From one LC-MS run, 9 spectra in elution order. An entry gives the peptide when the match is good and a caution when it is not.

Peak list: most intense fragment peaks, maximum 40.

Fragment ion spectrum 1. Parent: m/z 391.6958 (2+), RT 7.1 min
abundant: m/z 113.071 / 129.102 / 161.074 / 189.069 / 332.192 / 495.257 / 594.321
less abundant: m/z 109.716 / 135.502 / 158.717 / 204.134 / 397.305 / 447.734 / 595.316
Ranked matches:
1. GMVYQGK	0.90
Molecular formula: C34H55N9O10S
Protein's organism: Eubacterium maltosivorans
Matched peaks:
y1-H2O	129.102
a2	161.074
b2	189.069
y2	204.134
y3	332.192
y4	495.257
y5	594.321

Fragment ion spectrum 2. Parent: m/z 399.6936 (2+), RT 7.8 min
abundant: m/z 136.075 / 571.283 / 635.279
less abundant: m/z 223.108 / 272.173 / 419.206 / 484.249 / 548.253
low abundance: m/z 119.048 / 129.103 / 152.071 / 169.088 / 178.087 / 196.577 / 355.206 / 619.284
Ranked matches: unidentified

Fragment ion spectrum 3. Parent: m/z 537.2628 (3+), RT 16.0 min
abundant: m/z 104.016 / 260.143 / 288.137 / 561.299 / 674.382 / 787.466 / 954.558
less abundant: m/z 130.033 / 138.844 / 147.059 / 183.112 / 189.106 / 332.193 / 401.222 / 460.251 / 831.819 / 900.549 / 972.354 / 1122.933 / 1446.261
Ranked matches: no confident match

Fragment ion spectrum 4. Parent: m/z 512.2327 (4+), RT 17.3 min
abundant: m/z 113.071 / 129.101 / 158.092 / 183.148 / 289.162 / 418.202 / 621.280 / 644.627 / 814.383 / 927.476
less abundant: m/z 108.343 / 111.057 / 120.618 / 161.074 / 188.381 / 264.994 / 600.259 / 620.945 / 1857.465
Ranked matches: no reliable match

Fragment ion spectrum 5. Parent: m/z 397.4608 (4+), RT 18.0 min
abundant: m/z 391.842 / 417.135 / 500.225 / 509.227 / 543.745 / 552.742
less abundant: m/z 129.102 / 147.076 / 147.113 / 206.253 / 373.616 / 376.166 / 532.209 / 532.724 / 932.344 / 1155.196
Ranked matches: not identified

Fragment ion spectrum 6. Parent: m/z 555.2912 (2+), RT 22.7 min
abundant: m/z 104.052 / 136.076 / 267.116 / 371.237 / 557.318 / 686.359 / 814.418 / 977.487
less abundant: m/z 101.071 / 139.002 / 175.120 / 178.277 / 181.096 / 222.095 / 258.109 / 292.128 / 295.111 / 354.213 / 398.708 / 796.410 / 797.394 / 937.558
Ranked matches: none found
Several fragments fit a peptide of similar m/z: MYQEWPVR (2+, m/z 554.77): y1 175.120, b2 295.111, y3 371.237, y4 557.318, y5 686.359, y6 814.418, y7 977.487

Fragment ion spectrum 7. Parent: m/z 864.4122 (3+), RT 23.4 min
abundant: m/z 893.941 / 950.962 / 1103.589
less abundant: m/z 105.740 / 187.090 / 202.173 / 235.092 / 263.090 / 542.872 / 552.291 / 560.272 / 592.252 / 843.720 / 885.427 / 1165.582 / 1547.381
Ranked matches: none found

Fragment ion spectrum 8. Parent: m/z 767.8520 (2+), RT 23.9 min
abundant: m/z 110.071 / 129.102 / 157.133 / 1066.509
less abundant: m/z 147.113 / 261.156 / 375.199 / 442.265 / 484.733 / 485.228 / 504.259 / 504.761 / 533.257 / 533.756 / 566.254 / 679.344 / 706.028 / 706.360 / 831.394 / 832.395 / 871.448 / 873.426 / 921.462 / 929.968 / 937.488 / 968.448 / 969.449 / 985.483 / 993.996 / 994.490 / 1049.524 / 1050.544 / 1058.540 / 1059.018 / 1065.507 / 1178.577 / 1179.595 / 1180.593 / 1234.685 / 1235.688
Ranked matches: unidentified
Several fragments fit a peptide of similar m/z: AIKELDEAHILPHGGDQVNNK (3+, m/z 766.73): y1 147.113, y2 261.156, y3 375.199, b4 442.265, y8 831.394, y9 968.448, y10 1065.507

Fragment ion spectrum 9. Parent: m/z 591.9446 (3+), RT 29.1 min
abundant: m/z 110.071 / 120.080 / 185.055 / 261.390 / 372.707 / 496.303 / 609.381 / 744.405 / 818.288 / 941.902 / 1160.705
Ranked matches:
1. HFEASSFDEDIAHLR	0.60
Matched peaks:
immonium H	110.071
immonium F	120.080
y4	496.303
y5	609.381

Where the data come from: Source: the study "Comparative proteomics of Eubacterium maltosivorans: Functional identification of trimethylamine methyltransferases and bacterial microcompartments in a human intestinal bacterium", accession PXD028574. Sample origin: Eubacterium maltosivorans. Eubacterium maltosivorans, a human gut bacterium, was grown on different quaternary amines (carnitine, choline, betaine) and a further condition to identify proteins such as trimethylamine methyltransferases and bacterial microcompartment proteins involved in their degradation. Each condition was done in two biological replicates and analysed by shotgun proteomics. Recorded for this sample: material: cells; medium: basal medium with 2.5 g/L peptone and 2.5 g/L yeast extract; time: late exponential phase. Digested with trypsin. Mass spectrometer Orbitrap Exploris 480, fragmentation HCD.